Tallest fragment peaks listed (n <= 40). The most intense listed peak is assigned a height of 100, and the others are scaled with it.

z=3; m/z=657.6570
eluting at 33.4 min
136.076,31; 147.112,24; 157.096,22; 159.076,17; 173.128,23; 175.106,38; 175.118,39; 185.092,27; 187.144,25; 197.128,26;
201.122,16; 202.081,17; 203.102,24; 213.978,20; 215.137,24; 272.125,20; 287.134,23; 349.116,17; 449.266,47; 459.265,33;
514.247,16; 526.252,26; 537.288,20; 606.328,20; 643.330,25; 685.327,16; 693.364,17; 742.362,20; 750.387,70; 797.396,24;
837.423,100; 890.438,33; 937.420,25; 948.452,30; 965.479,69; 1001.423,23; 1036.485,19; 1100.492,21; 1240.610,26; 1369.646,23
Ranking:
- TTSAQIEGGVHNLHSYEK (probable, 90%)
Modified residues: none
Chemical formula: C84H131N25O30
Mass error: -0.1 ppm
Explained intensity: 31%
Backbone bonds with an ion: 7 of 17
Neutral mass: 1969.949 Da
Order not fixed by the main ion series: S3-I6, G8-V10, N12-H14, S15-E17
Labelled peaks: 136.076 [imm. Y]; 147.112 [y1]; 175.106 [a2]; 185.092 [b2-H2O]; 203.102 [b2]; 272.125 [b3-H2O]; 287.134 [int SAQ]; 514.247 [y8²⁺]; 526.252 [y4]; 685.327 [y12²⁺]; 797.396 [y14-NH3²⁺]; 890.438 [y7]; 1240.610 [y11]; 1369.646 [y12]

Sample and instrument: Origin (species): Dreissena polymorpha. Digest: trypsin. Instrument for these spectra: Q Exactive.